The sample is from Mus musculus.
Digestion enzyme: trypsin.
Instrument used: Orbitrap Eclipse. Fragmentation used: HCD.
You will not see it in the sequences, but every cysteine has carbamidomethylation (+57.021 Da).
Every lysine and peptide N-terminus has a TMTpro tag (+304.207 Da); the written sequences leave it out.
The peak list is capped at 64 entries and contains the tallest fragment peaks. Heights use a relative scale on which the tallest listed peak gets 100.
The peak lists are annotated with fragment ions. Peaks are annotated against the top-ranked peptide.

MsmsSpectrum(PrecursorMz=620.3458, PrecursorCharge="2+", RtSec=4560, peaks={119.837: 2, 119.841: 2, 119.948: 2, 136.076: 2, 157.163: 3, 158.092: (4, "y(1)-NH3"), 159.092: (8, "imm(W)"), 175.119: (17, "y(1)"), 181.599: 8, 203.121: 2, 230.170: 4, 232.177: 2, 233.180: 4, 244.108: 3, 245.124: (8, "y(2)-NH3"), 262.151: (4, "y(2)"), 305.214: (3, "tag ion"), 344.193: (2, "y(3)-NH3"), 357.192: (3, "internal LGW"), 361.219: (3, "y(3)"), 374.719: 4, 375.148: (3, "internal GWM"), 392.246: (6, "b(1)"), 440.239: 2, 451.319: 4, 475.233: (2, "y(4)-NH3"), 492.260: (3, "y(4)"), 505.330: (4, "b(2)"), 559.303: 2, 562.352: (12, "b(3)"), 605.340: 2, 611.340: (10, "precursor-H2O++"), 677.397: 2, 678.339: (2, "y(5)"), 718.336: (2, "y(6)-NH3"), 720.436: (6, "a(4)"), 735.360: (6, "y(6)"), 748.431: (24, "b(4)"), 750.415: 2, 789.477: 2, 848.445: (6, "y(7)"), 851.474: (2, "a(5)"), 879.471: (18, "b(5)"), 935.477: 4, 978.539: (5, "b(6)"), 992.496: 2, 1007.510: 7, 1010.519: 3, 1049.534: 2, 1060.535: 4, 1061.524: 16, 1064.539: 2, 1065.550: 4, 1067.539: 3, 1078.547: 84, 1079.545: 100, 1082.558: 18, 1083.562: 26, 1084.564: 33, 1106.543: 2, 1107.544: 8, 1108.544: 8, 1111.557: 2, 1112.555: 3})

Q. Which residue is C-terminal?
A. R, arginine.

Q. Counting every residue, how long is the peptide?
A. It has 8 residues.

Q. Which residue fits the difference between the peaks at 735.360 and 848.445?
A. Spacing 113.085 -> leucine or isoleucine (L/I), residue mass 113.084.

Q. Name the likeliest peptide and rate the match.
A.
* SLGWMVSR - 99%

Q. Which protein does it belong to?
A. Galectin-3-binding protein (Lgals3bp, Q07797), residues 105 to 112.

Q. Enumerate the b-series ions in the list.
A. b1, b2, b3, b4, b5 and b6.